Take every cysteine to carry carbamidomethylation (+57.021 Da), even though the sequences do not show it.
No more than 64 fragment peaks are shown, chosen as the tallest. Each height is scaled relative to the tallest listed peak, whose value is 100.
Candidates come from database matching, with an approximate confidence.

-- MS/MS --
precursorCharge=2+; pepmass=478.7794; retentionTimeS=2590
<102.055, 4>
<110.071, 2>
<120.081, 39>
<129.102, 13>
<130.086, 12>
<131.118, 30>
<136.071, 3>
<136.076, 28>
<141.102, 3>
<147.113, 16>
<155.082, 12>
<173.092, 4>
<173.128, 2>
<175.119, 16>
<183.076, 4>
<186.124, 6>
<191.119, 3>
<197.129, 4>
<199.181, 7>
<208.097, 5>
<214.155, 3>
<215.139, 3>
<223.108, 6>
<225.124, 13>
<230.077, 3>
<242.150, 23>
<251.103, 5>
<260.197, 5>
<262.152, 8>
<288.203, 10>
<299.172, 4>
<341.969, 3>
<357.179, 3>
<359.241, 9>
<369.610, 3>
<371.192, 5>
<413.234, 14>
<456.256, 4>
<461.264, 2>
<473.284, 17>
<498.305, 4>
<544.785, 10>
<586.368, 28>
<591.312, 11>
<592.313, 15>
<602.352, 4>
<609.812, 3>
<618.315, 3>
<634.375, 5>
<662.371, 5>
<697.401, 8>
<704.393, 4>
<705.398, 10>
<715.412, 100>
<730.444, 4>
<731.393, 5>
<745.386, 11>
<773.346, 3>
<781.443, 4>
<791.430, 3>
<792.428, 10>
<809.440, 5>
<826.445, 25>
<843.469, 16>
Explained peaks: 175.119 [y1], 288.203 [y2], 359.241 [y3], 473.284 [y4], 586.368 [y5], 715.412 [y6], 843.469 [y7], 242.150 [b2], 371.192 [b3], 456.256 [y4-NH3], 697.401 [y6-H2O], 826.445 [y7-NH3], 413.234 [y7-H2O(2+)], 225.124 [b2-NH3], 214.155 [a2], 299.172 [int(LNA)], 357.179 [int(ELN)], 102.055 [Imm-E]
Best candidate: LQELNAIR (confidence 99%)
PTMs: none
Theoretical neutral mass: 955.5451 Da
Protein match: Importin-7, putative (PBANKA_0803600, A0A509AHZ1)
Observed mass: 955.544 Da
Order taken from the database: none

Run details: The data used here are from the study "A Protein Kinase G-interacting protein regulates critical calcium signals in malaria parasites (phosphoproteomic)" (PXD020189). The specimen is from Plasmodium berghei ANKA. The sample: strain: ANKA. Protein cleavage by trypsin. The experiment used Orbitrap Fusion Lumos as its mass spectrometer.